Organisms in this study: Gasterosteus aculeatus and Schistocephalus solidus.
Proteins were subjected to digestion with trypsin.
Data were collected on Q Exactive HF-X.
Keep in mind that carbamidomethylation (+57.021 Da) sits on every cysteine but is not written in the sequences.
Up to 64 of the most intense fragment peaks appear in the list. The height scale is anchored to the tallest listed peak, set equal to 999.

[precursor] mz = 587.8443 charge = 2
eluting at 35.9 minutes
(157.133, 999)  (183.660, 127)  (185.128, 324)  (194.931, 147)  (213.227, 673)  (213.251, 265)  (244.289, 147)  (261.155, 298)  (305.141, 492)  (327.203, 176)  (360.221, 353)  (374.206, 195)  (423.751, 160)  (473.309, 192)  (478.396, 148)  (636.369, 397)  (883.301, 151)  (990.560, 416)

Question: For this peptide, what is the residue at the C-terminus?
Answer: K = lysine.

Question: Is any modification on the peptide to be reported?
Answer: The answer is no.

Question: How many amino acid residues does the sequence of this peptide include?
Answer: The peptide is 12 residues long.

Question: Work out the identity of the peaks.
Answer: 157.133 is a(2), 990.560 is y(10), 636.369 is y(6), 360.221 is y(4), 185.128 is b(2), 261.155 is y(3), 374.206 is int PIY, 473.309 is y(5), 327.203 is int LVGG, 423.751 is y(8)^2

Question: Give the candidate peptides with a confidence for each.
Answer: {"ALSGPIYLVGGK": "99%"}

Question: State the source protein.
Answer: glutathione transferase (G3NTD1, Gasterosteus aculeatus), residues 137 to 148.

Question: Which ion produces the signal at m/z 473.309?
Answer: The ion y(5) gives the peak at m/z 473.309; it corresponds to the last 5 residues (LVGGK), charge 1+.

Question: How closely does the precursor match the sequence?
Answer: Compared with the calculated m/z (587.8452), the error amounts to -1.5 ppm.